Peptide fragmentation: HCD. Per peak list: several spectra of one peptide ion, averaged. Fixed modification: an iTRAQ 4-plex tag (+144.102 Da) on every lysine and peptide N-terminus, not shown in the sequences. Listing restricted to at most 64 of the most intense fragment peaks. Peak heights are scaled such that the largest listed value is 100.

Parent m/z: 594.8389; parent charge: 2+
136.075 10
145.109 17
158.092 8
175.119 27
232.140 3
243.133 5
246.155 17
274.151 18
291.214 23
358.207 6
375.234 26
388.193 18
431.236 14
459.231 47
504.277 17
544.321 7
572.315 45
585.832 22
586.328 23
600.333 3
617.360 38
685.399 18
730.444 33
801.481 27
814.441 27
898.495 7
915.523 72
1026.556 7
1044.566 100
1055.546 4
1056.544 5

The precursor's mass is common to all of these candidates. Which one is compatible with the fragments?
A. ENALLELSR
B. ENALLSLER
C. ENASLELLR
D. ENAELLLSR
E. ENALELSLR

A (ENALLELSR). Totals of matched b and y ions: 13 for A, 11 for B, 7 for C, 9 for D and 11 for E.

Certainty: very high, 99%
Assignments: 915.52 y8; 459.23 b3; 572.32 b4; 617.36 y5; 730.44 y6; 814.44 b6; 801.48 y7; 175.12 y1; 375.23 y3; 586.33 parent-NH3(2+); 585.83 parent-H2O(2+); 274.15 b1; 388.19 b2; 685.40 b5; 145.11 cleaved tag; 504.28 y4; 246.16 a1; 431.24 a3; 158.09 y1-NH3; 544.32 a4; 898.50 y8-NH3; 358.21 y3-NH3; 243.13 int. LE; 600.33 y5-NH3